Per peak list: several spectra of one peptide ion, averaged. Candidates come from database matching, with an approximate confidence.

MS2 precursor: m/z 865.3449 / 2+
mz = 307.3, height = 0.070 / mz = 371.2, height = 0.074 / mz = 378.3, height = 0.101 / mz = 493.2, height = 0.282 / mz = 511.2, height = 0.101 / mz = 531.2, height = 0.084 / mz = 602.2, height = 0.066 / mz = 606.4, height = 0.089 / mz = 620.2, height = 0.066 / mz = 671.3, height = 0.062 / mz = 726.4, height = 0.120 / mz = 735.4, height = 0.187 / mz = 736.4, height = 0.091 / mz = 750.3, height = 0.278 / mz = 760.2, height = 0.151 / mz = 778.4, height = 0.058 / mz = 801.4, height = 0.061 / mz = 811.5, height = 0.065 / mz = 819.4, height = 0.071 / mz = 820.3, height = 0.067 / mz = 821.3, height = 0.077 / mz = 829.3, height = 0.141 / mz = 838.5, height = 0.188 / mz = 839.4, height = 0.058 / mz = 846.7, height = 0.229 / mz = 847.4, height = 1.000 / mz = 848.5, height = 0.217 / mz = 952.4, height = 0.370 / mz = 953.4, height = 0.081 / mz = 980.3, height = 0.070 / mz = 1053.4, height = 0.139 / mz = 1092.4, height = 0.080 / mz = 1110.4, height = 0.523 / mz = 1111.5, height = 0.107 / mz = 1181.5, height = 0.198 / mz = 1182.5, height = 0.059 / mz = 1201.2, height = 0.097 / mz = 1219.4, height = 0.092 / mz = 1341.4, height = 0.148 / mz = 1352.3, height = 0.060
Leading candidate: EMQC(+57.02)AGTSDGSIDAC(+57.02)K
Confidence: near certain, 99%
Close rivals: none close
Modifications: carbamidomethylation on C4 and carbamidomethylation on C15 | Calculated monoisotopic mass: 1728.6753 Da | Protein: Complement factor I (Cfi, Q9WUW3) | Residues: 528-543 | Protein's organism: Rattus norvegicus
Fragment annotation: 307.3 y(2), 371.2 b(3)-H2O, 378.3 y(3), 493.2 y(4), 531.2 b(4)-H2O, 602.2 b(5)-H2O, 606.4 y(5), 620.2 b(5), 671.3 y(13)^2, 726.4 y(14)-H2O^2, 735.4 y(14)^2, 750.3 y(7), 760.2 b(7)-H2O, 778.4 b(7), 847.4 y(8)-H2O or b(8)-H2O, 952.4 y(9), 953.4 y(9)+i, 980.3 b(9), 1053.4 y(10), 1092.4 y(11)-H2O, 1110.4 y(11), 1111.5 y(11)+i, 1181.5 y(12), 1182.5 y(12)+i, 1219.4 b(12)-H2O, 1341.4 y(13)

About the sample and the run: Source species: Rattus norvegicus. Fragmentation by CID. Fragments were measured at unit resolution, so match them within 0.5 m/z.